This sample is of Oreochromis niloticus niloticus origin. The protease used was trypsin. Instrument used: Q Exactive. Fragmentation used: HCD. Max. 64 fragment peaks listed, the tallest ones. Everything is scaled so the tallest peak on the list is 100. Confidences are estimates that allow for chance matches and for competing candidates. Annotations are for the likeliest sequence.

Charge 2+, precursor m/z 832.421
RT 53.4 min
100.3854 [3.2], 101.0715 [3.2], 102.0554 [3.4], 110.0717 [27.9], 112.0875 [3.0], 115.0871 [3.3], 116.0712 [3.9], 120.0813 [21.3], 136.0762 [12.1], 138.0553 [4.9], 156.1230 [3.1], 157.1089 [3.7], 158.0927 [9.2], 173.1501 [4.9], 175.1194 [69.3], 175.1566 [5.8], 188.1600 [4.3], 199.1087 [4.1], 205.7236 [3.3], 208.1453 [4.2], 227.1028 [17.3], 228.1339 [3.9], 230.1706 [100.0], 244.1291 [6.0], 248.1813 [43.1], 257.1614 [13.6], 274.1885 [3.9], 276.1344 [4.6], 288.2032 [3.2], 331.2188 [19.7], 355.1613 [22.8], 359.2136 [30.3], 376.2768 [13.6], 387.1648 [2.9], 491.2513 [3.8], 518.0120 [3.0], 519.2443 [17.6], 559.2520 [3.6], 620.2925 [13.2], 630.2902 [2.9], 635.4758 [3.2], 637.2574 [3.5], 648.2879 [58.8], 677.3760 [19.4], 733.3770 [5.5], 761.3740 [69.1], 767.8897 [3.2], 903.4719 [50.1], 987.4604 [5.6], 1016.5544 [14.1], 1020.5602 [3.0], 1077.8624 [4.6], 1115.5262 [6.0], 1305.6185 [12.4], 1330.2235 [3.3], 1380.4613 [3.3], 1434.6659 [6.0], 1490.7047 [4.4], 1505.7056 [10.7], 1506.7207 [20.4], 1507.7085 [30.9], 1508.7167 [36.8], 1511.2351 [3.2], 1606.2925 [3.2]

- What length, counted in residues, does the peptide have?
  12 residues in total.

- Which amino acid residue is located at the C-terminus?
  R (arginine).

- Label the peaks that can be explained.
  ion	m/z
y1	175.1194
y2	274.1885
y6	677.3760
y8	903.4719
y9	1016.5544
y11	1305.6185
b1	359.2136
b2	519.2443
b3	648.2879
b4	761.3740
b6	987.4604
b7	1115.5262
y1-H2O	157.1089
y1-NH3	158.0927
y2-NH3	257.1614
a1	331.2188
a2	491.2513
a3	620.2925
a4	733.3770
int. PE-CO	199.1087
int. PE	227.1028
int. GAV	228.1339
int. QF	276.1344
int. PEQ	355.1613
int. PEQFG	559.2520
int. PEQFGA	630.2902
imm. Q	101.0715
imm. E	102.0554
imm. R-NH3	112.0875
imm. F	120.0813
cleaved tag	230.1706

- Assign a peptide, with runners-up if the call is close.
  [TMT6plex]-EC[Carbamidomethyl]EIPEQFGAVR (99%)

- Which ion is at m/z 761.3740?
  Peak at m/z 761.3740, assigned b4: the first 4 residues (ECEI), charge 1+.